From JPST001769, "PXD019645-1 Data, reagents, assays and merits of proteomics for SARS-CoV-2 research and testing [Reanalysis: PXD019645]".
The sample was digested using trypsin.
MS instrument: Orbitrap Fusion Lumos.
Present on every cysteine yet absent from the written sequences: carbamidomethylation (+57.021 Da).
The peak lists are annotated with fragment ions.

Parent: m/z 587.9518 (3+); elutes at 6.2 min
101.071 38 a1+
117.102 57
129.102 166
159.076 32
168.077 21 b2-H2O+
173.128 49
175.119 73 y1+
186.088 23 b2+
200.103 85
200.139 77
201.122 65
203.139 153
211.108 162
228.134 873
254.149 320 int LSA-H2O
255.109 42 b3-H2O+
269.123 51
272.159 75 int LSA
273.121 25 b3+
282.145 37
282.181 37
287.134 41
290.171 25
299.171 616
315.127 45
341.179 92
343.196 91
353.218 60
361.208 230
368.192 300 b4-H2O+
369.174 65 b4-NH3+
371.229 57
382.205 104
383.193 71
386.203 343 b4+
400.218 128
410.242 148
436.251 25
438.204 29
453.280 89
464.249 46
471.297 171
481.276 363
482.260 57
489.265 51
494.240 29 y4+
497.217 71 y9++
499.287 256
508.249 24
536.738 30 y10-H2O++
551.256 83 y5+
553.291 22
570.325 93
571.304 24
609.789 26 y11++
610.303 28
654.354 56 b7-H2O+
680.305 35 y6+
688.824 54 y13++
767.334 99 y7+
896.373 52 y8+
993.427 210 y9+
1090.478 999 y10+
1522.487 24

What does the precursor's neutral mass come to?
Result 1760.834 Da; calc: (m/z − 1.00728) × 3.

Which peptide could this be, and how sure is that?
QGSLSAKPPESEGFGDR, 99%

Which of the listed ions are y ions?
y1, y4, y5, y6, y7, y8, y9, y10, y11 and y13.